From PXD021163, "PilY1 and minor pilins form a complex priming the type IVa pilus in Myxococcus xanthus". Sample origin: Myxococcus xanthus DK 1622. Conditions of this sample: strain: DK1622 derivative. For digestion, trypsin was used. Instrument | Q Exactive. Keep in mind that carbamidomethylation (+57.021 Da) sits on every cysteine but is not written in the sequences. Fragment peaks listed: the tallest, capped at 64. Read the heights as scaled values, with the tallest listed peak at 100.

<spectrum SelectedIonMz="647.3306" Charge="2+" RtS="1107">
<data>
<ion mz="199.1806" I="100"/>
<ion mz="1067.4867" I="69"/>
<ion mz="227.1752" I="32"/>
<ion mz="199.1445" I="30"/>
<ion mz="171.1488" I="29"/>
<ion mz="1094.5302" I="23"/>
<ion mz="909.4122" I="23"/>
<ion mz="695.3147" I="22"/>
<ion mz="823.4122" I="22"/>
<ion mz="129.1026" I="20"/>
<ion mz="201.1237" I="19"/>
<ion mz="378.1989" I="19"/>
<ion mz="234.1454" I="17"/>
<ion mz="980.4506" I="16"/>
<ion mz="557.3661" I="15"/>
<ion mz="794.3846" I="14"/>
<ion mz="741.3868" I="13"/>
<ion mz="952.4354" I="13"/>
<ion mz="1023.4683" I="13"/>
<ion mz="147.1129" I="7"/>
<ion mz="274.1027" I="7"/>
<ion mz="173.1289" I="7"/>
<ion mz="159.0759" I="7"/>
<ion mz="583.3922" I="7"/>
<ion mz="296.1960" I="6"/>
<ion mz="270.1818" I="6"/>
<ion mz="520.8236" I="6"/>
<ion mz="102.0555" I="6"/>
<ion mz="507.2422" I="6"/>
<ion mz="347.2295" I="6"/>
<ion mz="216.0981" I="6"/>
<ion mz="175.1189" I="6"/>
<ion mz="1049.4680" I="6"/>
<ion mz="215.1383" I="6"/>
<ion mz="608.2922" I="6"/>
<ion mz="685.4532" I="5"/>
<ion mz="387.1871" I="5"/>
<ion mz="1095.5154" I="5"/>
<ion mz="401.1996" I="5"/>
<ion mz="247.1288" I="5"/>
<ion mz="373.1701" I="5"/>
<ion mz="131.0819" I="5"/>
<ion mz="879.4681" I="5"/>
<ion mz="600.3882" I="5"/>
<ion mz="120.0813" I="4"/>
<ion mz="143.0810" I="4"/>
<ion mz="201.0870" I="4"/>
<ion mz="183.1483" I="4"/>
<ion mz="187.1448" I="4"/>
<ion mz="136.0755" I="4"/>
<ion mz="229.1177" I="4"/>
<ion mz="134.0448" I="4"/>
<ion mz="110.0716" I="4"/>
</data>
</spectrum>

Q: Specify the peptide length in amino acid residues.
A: 13 residues long.

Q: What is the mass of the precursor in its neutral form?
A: 1292.647 Da; that is (m/z − 1.00728) times 2.

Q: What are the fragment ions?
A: E immonium (102.0555); y1-H2O (129.1026); SA-CO internal (131.0819); y1 (147.1129); SA internal (159.0759); LS-CO internal (173.1289); a2 (199.1806); LS internal (201.1237); b2 (227.1752); y2 (234.1454); SAD internal (274.1027); b3-H2O (296.1960); SADV internal (373.1701); y4 (378.1989); LSAD internal (387.1871); y5 (507.2422); y6 (608.2922); y7 (695.3147); y8 (794.3846); y9 (909.4122); y10 (980.4506); y11-H2O (1049.4680); y11 (1067.4867)

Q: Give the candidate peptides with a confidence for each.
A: LLSADVSTESGSK
How sure: confident
Lower-ranked matches: nothing close

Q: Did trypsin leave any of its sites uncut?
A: No site was missed.

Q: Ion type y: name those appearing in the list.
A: y1, y2, y4, y5, y6, y7, y8, y9, y10 and y11.

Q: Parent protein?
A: TonB domain protein (MXAN_2305, Q1D9Z8), residues 119 to 131.